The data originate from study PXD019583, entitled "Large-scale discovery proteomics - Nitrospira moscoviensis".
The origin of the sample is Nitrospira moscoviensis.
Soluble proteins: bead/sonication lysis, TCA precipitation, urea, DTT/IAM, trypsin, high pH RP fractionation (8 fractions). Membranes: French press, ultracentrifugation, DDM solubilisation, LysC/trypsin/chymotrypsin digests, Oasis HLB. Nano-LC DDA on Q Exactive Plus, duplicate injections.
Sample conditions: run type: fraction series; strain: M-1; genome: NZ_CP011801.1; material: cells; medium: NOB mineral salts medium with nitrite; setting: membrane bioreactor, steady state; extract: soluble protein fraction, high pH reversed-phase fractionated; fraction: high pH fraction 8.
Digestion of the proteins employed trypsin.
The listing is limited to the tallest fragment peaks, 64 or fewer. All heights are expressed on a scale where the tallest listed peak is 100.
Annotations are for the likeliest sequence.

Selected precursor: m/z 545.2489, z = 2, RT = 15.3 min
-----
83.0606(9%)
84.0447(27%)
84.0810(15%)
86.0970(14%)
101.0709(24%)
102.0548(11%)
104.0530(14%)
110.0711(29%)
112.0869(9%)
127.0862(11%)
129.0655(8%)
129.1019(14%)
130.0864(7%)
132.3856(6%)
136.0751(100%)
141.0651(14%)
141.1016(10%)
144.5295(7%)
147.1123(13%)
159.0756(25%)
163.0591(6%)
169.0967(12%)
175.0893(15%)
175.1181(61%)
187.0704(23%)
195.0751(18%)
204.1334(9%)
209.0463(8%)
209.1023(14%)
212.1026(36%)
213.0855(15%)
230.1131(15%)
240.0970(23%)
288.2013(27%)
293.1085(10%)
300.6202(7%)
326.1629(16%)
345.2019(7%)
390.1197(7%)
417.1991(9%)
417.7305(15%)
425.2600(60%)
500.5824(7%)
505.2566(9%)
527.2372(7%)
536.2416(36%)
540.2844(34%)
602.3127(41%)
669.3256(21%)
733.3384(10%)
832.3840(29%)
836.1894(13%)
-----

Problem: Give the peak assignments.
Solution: 84.04 (immonium E-H2O), 86.10 (immonium L/I), 101.07 (a1), 102.05 (immonium E), 110.07 (immonium H), 112.09 (immonium R-NH3), 136.08 (immonium Y), 175.12 (y1), 230.11 (a2), 240.10 (b2-H2O), 288.20 (y2), 293.11 (internal EY), 326.16 (y5-H2O++), 425.26 (y3), 536.24 (precursor-H2O++), 540.28 (y4), 669.33 (y5), 832.38 (y6)

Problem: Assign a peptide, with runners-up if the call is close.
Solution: QEYEDHIR
Posterior probability: 99%

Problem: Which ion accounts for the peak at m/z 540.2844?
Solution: The peak at m/z 540.2844 comes from y4, that is, the last 4 residues (DHIR), charge 1+.

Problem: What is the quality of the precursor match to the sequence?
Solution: Taking 545.2516 as the calculated m/z, the error equals -5.0 ppm.

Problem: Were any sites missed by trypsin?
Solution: No missed cleavages.

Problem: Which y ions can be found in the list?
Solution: y1, y2, y3, y4, y5 and y6.